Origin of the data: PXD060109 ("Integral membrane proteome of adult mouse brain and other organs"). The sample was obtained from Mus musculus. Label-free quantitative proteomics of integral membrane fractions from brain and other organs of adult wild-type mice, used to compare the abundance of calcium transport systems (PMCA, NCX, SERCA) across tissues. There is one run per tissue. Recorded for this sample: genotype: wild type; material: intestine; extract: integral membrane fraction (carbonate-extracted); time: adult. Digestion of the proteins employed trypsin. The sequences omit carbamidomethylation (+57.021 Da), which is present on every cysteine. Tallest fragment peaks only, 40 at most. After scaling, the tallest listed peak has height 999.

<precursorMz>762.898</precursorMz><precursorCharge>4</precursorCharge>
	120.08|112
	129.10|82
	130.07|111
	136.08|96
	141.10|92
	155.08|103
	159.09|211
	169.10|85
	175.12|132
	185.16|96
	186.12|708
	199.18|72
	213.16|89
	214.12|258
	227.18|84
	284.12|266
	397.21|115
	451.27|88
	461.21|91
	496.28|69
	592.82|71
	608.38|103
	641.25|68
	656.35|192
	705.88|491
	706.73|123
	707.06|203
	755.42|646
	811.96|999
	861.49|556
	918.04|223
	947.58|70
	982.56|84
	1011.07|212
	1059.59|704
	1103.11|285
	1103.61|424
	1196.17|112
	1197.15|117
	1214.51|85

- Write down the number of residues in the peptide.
  27 residues.

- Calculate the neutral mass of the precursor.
  By the relation M = (m/z − 1.00728) × 4, M is 3047.563 Da.

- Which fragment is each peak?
  immonium Y 136.08 | internal PG 155.08 | immonium W 159.09 | y1 175.12 | internal LV-CO 185.16 | a2 186.12 | internal LV 213.16 | b2 214.12 | internal PGE 284.12 | internal PGEL 397.21 | y3 451.27 | internal PGELV 496.28 | b7-NH3 641.25 | y10^2 656.35 | y11^2 705.88 | y18^3 706.73 | y18^3 iso1 707.06 | y12^2 755.42 | y13^2 811.96 | y14^2 861.49 | y15^2 918.04 | y16^2 982.56 | y17^2 1011.07 | y18^2 1059.59 | y19^2 1103.11 | y19^2 iso1 1103.61 | b12 1214.51

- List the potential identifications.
  * NVGNDGTWSPGELVLVVQVHNRPEYLR 99%